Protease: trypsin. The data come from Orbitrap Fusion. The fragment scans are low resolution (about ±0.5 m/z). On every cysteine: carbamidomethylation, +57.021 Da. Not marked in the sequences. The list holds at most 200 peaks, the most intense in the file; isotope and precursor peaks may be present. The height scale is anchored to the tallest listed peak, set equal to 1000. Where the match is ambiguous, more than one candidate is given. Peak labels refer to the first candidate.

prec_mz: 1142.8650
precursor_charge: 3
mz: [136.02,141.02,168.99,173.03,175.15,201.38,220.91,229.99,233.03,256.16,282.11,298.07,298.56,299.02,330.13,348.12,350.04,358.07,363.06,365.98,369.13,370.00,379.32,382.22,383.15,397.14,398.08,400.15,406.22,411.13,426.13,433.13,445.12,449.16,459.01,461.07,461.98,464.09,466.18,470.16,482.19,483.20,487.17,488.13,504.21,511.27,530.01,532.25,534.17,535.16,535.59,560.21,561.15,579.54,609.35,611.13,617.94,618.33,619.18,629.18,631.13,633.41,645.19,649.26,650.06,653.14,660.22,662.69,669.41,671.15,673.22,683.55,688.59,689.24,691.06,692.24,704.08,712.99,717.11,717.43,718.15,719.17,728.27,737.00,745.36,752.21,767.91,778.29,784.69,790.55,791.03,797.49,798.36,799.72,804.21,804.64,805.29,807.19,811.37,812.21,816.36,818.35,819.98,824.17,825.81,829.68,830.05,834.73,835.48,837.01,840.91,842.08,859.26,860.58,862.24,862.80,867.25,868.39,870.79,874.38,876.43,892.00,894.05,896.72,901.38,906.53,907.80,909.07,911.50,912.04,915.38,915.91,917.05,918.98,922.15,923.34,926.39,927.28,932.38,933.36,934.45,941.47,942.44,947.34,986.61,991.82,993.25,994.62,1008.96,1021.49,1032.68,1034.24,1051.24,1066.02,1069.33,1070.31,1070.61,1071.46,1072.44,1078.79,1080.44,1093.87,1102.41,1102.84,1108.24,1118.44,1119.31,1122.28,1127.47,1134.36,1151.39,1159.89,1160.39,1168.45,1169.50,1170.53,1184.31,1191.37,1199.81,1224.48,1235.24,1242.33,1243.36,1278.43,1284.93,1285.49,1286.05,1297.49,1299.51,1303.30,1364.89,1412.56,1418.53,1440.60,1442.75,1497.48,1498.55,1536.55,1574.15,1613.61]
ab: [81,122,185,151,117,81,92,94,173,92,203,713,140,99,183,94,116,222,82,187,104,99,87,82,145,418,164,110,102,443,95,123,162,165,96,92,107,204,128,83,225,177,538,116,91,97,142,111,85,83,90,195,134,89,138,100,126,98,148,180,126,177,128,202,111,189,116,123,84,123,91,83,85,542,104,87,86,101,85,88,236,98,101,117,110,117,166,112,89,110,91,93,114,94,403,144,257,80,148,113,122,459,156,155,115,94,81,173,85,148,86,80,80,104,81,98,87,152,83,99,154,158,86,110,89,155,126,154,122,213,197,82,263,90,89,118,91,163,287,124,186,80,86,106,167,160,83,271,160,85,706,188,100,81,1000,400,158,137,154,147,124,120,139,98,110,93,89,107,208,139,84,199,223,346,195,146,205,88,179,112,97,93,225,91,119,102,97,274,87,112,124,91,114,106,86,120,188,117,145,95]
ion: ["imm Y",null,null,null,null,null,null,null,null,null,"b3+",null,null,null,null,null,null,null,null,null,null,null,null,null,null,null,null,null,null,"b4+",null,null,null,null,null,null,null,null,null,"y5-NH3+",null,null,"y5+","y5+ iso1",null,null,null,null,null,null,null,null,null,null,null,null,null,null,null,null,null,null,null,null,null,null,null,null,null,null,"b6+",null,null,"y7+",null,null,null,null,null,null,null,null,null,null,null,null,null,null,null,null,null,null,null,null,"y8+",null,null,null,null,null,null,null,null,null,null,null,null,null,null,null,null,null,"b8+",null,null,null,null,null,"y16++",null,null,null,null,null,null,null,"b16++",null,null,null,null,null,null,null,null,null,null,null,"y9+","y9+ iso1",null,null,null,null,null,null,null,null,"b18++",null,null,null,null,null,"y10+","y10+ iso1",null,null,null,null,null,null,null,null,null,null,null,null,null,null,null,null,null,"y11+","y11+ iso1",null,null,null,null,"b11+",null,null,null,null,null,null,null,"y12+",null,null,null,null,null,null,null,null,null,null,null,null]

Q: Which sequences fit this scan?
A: LPAEVYSVSYDLEYGQDSLEVHQDAMPAGSR
Probability: 0.99

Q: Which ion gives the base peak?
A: The ion at m/z 1069.33 is y10+, corresponding to the last 10 residues (HQDAMPAGSR), charge 1+.

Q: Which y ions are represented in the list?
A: y5, y7, y8, y9, y10, y11, y12 and y16.